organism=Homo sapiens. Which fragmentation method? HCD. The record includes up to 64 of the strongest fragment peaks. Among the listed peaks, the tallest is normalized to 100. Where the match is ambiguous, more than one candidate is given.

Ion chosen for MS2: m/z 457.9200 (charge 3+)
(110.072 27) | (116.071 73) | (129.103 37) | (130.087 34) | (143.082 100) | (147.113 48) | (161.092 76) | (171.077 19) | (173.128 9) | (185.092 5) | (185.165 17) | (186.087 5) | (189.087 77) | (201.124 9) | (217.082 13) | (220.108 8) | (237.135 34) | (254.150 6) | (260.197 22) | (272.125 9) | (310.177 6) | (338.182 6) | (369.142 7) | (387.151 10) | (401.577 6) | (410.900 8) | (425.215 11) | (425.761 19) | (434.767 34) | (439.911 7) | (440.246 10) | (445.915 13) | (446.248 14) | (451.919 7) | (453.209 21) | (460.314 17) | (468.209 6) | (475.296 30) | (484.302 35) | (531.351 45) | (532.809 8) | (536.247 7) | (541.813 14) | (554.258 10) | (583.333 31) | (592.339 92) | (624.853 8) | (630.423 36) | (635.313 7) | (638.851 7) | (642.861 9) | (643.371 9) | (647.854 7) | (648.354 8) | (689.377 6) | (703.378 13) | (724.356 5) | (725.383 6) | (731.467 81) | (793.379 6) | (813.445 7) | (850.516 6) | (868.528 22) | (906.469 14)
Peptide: STTDVHTVASLLK [almost certain]
PTMs: none
Molecular formula: C59H102N16O21
Theoretical neutral mass: 1370.7405 Da
Precursor error: -1.7 ppm
Bonds covered: 11 of 12
Protein: Rho GTPase-activating protein 22 (ARHGAP22, Q7Z5H3)
Protein's organism: Homo sapiens
What each peak is: 147.113 is y1, 260.197 is y2, 460.314 is y4, 531.351 is y5, 630.423 is y6, 731.467 is y7, 868.528 is y8, 434.767 is y8^2+, 484.302 is y9^2+, 541.813 is y10^2+, 592.339 is y11^2+, 642.861 is y12^2+, 189.087 is b2, 129.103 is y1-H2O, 130.087 is y1-NH3, 850.516 is y8-H2O, 425.761 is y8-H2O^2+, 475.296 is y9-H2O^2+, 532.809 is y10-H2O^2+, 583.333 is y11-H2O^2+, 171.077 is b2-H2O, 272.125 is b3-H2O, 387.151 is b4-H2O, 161.092 is a2, 451.919 is prec-H2O^3+, 173.128 is internal-TV-CO, 201.124 is internal-TV, 217.082 is internal-TD, 237.135 is internal-VH, 338.182 is internal-VHT, 453.209 is internal-TDVH, 110.072 is imm(H)